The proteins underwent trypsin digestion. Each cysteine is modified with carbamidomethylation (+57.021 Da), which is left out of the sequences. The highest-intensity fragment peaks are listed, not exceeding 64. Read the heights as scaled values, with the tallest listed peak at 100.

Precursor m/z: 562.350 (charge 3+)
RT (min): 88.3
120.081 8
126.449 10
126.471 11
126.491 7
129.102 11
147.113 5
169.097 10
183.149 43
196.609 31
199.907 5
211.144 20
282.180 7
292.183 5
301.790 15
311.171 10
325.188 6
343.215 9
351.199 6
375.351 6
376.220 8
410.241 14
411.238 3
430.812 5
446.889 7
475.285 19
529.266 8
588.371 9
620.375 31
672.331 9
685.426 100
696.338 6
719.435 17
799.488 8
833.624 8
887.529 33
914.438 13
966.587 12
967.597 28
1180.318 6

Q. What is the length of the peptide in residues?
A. Its length is 17 residues.

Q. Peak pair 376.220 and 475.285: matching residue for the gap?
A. The gap equals 99.065 and corresponds to valine (V), which has a residue mass of 99.068.

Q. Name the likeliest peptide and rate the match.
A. IPVPNVVPALPLVASAK
Probability: 0.99

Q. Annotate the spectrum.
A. y7 at 685.426, a2 at 183.149, b9 at 887.529, b6 at 620.375, b2 at 211.144, y5 at 475.285, b7 at 719.435, VPNV internal at 410.241, y10 at 966.587, y1-18 at 129.102, PA internal at 169.097, VPN internal at 311.171, y6 at 588.371, y7^2+ at 343.215, y4 at 376.220, PAL internal at 282.180, y1 at 147.113

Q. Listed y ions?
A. y1, y4, y5, y6, y7 and y10.

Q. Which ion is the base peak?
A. The m/z 685.426 peak is y7, meaning the last 7 residues (PLVASAK), charge 1+.